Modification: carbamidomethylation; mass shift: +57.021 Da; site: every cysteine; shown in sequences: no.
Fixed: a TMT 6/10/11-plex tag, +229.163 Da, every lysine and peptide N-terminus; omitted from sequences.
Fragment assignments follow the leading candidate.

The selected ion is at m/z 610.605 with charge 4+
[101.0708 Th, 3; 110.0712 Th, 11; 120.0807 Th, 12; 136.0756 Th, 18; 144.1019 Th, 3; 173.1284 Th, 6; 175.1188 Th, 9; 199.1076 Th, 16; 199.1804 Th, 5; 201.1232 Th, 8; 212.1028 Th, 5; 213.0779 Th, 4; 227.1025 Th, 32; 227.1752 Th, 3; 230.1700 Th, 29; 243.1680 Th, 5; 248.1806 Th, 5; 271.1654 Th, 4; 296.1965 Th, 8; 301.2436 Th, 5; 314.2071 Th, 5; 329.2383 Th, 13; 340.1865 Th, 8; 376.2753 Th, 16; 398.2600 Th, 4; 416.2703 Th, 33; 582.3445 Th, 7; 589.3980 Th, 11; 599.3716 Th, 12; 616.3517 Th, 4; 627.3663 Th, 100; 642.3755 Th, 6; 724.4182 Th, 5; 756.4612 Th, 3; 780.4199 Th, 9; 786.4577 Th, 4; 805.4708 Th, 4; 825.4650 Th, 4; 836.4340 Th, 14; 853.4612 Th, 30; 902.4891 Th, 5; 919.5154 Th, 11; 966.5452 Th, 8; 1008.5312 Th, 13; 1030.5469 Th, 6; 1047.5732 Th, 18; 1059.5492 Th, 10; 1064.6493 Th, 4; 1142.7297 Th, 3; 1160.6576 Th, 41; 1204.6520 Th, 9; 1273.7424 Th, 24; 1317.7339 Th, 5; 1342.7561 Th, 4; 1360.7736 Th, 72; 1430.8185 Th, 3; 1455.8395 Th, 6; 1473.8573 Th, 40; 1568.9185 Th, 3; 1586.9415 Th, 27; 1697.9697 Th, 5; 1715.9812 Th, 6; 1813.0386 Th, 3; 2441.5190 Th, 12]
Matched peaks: Q immonium = 101.0708 | int. LS-CO = 173.1284 | y1 = 175.1188 | int. PE-CO = 199.1076 | int. LL-CO = 199.1804 | int. LS = 201.1232 | int. PN = 212.1028 | int. PE = 227.1025 | int. LL = 227.1752 | intact tag = 230.1700 | int. LLS-H2O = 296.1965 | a1 = 301.2436 | int. LLS = 314.2071 | b1 = 329.2383 | int. PEL = 340.1865 | b2-H2O = 398.2600 | b2 = 416.2703 | y3 = 589.3980 | a4 = 599.3716 | b4 = 627.3663 | b5 = 724.4182 | y5 = 805.4708 | a6 = 825.4650 | b6-NH3 = 836.4340 | b6 = 853.4612 | y6-NH3 = 902.4891 | y6 = 919.5154 | b7 = 966.5452 | y7-NH3 = 1030.5469 | y7 = 1047.5732 | y8 = 1160.6576 | y9 = 1273.7424 | y10-H2O = 1342.7561 | y10 = 1360.7736 | y11-H2O = 1455.8395 | y11 = 1473.8573 | y12-H2O = 1568.9185 | y12 = 1586.9415 | y13-H2O = 1697.9697 | y13 = 1715.9812 | y14 = 1813.0386
Putative peptide: VSPNPELLSLLQNSEGKR (prob. 0.99)
Modified residues: only the fixed ones; Molecular formula: C101[13C]8H185N27[15N]2O33; Cleavages seen: 14 of 17; Organism: Homo sapiens; Observed mass: 2438.391 Da

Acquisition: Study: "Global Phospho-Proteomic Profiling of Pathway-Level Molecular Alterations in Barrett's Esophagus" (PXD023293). Derived from Homo sapiens. Experimental condition: material: esophageal biopsy; multiplexed: Barrett's esophagus, paired adjacent normal and non-Barrett's control biopsies. Proteins were digested with trypsin. Instrument of acquisition: Q Exactive HF-X. Where isotope peaks gave a fragment's charge, it was converted to its singly charged m/z.